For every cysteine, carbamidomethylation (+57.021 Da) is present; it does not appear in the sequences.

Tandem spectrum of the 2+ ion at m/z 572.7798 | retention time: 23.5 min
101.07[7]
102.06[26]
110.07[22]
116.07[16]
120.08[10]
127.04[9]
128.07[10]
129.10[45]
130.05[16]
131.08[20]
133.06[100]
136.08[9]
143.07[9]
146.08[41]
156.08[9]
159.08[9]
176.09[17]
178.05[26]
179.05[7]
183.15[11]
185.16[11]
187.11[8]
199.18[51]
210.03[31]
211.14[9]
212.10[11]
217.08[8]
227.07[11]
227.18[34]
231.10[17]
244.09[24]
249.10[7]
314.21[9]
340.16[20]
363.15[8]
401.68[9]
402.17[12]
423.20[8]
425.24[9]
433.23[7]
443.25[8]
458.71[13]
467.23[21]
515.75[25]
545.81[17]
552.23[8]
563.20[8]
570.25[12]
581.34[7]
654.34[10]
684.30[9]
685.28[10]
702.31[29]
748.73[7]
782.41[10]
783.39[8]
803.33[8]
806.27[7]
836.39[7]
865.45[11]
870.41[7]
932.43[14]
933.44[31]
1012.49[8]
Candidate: LLSEPNQTEN, firm
Elemental formula: C47H77N13O20
Precursor error: +3.7 ppm
Share of listed intensity explained: 39%
Cleavages seen: 6 of 9
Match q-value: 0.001
Protein's organism: Homo sapiens
Stretches of unproven order: P5-N6, T8-E9
Ions assigned: Imm-Q at 101.07, Imm-E at 102.06, y1 at 133.06, a2 at 199.18, b2 at 227.18, y2-H2O at 244.09, b3 at 314.21, internal PNQ at 340.16, y3 at 363.15, b4-H2O at 425.24, b4 at 443.25, internal PNQTE at 570.25, b6 at 654.34, y6-H2O at 684.30, y6-NH3 at 685.28, y6 at 702.31, b7 at 782.41, b8-H2O at 865.45, b9 at 1012.49

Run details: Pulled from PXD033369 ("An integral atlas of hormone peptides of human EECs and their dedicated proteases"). The sample is from Homo sapiens. Conditions of this sample: genotype: wild type. The peptides were not produced by a protease digestion step. The peptides were measured on Orbitrap Exploris 480.